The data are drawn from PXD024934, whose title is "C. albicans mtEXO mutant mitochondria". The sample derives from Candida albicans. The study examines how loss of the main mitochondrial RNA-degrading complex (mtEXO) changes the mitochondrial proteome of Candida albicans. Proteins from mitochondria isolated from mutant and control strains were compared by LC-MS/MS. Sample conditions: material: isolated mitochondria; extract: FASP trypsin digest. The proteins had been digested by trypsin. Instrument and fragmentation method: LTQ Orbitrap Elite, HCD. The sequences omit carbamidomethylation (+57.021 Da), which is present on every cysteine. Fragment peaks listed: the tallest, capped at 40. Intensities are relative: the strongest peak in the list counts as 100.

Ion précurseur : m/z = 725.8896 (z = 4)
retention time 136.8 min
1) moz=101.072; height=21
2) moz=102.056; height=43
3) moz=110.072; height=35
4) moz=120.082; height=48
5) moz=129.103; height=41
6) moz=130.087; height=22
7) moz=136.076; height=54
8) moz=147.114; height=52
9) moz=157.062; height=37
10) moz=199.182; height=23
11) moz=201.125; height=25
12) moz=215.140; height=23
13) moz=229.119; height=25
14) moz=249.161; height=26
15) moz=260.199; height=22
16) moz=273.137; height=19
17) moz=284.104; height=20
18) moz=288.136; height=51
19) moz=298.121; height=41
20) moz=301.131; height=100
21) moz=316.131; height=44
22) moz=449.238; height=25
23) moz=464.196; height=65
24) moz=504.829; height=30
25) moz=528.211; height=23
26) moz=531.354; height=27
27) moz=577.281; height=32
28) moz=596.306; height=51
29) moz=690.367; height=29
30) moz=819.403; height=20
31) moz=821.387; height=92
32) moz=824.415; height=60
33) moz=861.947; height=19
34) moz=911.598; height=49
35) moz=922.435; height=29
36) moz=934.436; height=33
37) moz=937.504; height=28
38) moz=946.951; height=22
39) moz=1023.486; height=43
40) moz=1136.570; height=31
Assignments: 301.131: b2, 464.196: b3, 824.415: b21+++, 136.076: Y immonium, 147.114: y1, 911.598: y9, 102.056: E immonium, 129.103: y1-H2O, 110.072: H immonium, 934.436: b7, 577.281: b4, 504.829: y10++, 690.367: b5, 531.354: y5, 201.125: int DL-CO, 229.119: int DL, 215.140: int IT, 130.087: y1-NH3, 946.951: b15++, 260.199: y2, 101.072: Q immonium, 819.403: b6, 273.137: a2
Assignment: YHYLLEDLDEQGRPYPPGLITAVIK [0.99]
Modified residues: none
Monoisotopic mass: 2899.5120 Da
Explained intensity: 57%
Bond coverage: 12 of 24
Species: Candida albicans
Measured neutral mass: 2899.529 Da
Likely co-fragmented peptide: EWLTTPWEDFK (2+), giving 316.131: b2, 821.387: y6, 922.435: y7, 1023.486: y8, 1136.570: y9